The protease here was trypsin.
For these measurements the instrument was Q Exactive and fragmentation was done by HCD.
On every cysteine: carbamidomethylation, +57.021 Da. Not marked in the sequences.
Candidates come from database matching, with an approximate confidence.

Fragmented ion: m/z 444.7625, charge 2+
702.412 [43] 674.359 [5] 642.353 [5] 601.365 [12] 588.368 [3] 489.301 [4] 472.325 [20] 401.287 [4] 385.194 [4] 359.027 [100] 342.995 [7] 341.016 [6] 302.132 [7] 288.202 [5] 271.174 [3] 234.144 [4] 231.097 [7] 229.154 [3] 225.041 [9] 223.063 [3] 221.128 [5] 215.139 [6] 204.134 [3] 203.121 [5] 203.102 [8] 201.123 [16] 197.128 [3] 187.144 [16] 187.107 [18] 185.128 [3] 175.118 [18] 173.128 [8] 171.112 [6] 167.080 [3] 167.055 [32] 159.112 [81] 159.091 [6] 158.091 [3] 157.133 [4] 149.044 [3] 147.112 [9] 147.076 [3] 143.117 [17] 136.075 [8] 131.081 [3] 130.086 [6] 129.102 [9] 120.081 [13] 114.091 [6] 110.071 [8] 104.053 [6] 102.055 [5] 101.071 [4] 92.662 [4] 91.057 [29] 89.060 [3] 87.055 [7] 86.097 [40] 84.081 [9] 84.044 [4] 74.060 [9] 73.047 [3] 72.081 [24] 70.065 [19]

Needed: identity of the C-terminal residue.
Arginine, R.

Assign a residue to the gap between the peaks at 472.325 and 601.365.
Gap 129.040: glutamate (E), residue mass 129.043.

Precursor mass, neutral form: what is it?
887.510 Da, where the mass equals 2 times (m/z − 1.00728).

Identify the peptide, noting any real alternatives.
SVTEALIR
Probability: 0.99
Could also be: none close

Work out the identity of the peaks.
y1: 175.118
y2: 288.202
y3: 401.287
y4: 472.325
y5: 601.365
y6: 702.412
b2: 187.107
y1-NH3: 158.091
y2-NH3: 271.174
a2: 159.112
int(TEA): 302.132
immonium V: 72.081
immonium T: 74.060
immonium E-H2O: 84.044
immonium L/I: 86.097
immonium E: 102.055